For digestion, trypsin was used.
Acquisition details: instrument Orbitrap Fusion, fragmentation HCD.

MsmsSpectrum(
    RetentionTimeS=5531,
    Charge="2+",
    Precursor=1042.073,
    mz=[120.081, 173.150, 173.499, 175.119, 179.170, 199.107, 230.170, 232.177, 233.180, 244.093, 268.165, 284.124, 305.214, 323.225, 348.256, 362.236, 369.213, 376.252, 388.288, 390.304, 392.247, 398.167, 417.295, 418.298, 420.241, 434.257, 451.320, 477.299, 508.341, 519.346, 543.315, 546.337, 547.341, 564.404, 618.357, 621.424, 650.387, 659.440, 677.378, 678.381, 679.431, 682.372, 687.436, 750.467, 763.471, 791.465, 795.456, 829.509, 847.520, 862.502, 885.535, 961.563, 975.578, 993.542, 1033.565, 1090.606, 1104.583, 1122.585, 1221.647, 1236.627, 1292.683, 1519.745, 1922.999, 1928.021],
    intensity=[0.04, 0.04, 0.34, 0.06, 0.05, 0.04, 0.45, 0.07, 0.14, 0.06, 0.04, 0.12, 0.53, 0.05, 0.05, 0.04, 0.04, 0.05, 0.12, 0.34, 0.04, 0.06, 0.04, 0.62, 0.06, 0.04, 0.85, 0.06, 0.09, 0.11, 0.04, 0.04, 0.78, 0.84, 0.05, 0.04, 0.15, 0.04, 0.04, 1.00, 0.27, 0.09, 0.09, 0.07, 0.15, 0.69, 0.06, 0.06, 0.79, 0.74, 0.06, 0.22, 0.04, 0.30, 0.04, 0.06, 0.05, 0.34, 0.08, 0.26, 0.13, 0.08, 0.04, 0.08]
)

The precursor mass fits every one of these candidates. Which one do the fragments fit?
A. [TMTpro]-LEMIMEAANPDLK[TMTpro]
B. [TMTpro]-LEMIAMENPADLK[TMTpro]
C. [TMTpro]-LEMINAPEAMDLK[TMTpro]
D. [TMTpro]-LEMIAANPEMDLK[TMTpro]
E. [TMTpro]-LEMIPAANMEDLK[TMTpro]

Answer: B

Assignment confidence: 99%
Peaks accounted for: 244.093: int EN | 284.124: int PAD | 305.214: whole tag | 390.304: a1 | 398.167: int NPAD | 418.298: b1 | 451.320: y1 | 519.346: a2 | 547.341: b2 | 564.404: y2 | 650.387: a3 | 678.381: b3 | 679.431: y3 | 750.467: y4 | 763.471: a4 | 791.465: b4 | 829.509: y5-H2O | 847.520: y5 | 862.502: b5 | 961.563: y6 | 993.542: b6 | 1033.565: prec-NH3²⁺ | 1090.606: y7 | 1104.583: b7-H2O | 1122.585: b7 | 1221.647: y8 | 1236.627: b8 | 1292.683: y9 | 1519.745: b11